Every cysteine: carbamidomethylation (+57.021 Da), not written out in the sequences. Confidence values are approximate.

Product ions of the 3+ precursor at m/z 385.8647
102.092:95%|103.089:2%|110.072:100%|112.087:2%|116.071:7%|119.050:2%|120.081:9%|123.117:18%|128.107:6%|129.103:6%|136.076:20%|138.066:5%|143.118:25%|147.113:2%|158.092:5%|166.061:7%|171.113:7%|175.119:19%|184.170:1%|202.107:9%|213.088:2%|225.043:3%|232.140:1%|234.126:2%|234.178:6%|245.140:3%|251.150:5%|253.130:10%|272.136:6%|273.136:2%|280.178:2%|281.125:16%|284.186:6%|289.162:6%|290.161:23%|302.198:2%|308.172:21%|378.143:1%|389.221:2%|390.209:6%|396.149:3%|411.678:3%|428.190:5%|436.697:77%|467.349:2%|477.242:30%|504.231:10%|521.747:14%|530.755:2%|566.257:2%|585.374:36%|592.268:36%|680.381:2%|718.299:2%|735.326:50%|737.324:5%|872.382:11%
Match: LGIHE(me)DSTNR
P(correct): 90%
Chemical formula: C47H78N16O18 | Monoisotopic mass: 1154.5680 Da | Matched intensity: 59% | Bond coverage: 9 of 9 | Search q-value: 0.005
Assignments: y1 (175.119); y2 (289.162); y3 (390.209); y4 (477.242); y5 (592.268); y6 (735.326); y7 (872.382); y7++ (436.697); y9++ (521.747); b2 (171.113); y1-NH3 (158.092); y2-NH3 (272.136); y6-NH3 (718.299); a2 (143.118); int IH (251.150); int HE(me)-CO (253.130); int HE(me) (281.125); int GIH (308.172); int HE(me)D-H2O (378.143); int HE(me)D (396.149); immonium H (110.072); immonium R-NH3 (112.087)

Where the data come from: organism=Homo sapiens. Sample details: strain: 5-8F nasopharyngeal carcinoma cell line; material: cell lysate; health: nasopharyngeal carcinoma; extract: anti-EphA2 co-immunoprecipitate, SDS-PAGE in-gel tryptic digest. The sample was digested using trypsin. Tandem mass spectra were obtained on Q Exactive by means of HCD fragmentation.